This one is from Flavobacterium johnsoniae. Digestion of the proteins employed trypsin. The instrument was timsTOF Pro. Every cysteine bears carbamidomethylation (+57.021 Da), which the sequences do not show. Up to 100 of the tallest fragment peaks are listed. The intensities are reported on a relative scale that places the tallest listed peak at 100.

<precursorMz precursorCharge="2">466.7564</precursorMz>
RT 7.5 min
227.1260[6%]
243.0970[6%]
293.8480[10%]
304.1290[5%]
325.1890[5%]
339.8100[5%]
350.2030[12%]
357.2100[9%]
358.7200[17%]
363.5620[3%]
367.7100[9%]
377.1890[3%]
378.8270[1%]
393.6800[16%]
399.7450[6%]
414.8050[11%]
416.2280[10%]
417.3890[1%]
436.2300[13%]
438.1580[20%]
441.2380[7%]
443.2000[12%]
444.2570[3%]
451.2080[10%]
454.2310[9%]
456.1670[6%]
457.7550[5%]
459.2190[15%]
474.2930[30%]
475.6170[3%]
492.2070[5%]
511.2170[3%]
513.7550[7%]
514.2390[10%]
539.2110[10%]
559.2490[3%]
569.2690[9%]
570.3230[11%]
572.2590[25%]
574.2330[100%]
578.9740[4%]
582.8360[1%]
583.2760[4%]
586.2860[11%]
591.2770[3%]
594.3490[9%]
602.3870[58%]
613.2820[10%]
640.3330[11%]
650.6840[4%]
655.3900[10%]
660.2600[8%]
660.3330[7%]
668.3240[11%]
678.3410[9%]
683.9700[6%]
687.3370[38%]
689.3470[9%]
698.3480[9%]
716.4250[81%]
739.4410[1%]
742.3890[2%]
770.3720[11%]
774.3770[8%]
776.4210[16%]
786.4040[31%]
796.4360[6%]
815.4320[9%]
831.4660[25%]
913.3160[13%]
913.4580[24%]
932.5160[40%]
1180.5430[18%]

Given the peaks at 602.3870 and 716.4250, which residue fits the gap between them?
Spacing 114.0380 -> asparagine (N), residue mass 114.0429.

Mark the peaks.
y6-NH3²⁺ = 350.2030 | y6²⁺ = 358.7200 | y7²⁺ = 416.2280 | prec-H2O²⁺ = 457.7550 | b4 = 459.2190 | y4 = 474.2930 | y5 = 602.3870 | b6 = 687.3370 | y6 = 716.4250 | b7 = 786.4040 | y7 = 831.4660

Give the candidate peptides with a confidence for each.
TDNKDIVK
Confidence: 99%

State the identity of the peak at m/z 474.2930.
That's y4 at m/z 474.2930, in other words the last 4 residues (DIVK), charge 1+.

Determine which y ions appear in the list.
y4, y5, y6 and y7.